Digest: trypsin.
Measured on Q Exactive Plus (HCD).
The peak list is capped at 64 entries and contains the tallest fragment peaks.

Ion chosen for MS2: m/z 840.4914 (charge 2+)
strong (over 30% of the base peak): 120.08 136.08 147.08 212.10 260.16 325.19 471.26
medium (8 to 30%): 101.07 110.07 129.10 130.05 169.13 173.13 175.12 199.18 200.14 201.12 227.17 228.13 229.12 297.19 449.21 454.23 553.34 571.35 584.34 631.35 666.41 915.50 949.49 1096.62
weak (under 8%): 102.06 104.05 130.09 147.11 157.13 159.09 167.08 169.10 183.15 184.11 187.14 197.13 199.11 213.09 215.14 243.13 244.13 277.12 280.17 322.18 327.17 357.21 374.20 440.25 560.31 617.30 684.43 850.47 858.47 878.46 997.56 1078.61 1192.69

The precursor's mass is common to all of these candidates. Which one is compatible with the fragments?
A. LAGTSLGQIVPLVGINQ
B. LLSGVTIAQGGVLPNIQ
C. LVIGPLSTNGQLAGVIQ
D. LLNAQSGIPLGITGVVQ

B.

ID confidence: 99%
Annotation: 147.08: y1, 260.16: y2, 374.20: y3, 471.26: y4, 584.34: y5, 227.17: b2, 684.43: b7, 997.56: b11, 1096.62: b12, 130.05: y1-NH3, 243.13: y2-NH3, 454.23: y4-NH3, 553.34: b6-H2O, 666.41: b7-H2O, 1192.69: b13-NH3, 199.18: a2, 244.13: internal-SGV, 325.19: internal-LPN, 357.21: internal-LSGV, 101.07: immonium Q